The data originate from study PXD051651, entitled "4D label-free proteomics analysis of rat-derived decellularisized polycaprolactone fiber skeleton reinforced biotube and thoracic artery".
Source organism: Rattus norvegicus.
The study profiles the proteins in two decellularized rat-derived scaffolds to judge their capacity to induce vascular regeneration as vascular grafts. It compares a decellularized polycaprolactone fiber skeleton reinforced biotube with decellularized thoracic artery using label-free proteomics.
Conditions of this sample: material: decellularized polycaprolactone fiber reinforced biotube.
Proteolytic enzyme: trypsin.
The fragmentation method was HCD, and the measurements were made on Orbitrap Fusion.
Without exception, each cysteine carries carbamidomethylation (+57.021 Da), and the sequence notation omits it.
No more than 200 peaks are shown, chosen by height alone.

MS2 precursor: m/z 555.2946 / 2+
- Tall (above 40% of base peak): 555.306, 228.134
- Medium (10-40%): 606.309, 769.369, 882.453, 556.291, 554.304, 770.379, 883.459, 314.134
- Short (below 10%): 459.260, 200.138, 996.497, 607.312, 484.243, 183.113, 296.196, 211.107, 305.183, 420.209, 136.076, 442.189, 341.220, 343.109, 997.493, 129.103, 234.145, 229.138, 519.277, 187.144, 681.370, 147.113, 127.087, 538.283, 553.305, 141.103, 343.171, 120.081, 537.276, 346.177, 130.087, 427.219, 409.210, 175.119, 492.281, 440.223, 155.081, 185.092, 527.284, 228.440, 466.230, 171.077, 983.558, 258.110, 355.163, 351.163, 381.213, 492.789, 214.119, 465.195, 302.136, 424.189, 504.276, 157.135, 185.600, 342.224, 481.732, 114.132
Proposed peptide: LNLYSVDASK
Probability: 99%
PTMs: none
Chemical formula: C49H80N12O17
Share of listed intensity explained: 47%
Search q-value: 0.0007
Taxon: Rattus norvegicus
Observed mass: 1108.575 Da
Residues whose order the peaks leave open: none
Ion assignments: 228.134 is b2; 606.309 is y6; 769.369 is y7; 882.453 is y8; 770.379 is y7 iso1; 883.459 is y8 iso1; 200.138 is a2; 996.497 is y9; 607.312 is y6 iso1; 211.107 is b2-NH3; 305.183 is y3; 420.209 is y4; 136.076 is imm. Y; 341.220 is b3; 997.493 is y9 iso1; 129.103 is y1-H2O; 234.145 is y2; 229.138 is b2 iso1; 519.277 is y5; 147.113 is y1; 130.087 is y1-NH3; 465.195 is internal YSVD; 302.136 is internal SVD; 504.276 is b4; 342.224 is b3 iso1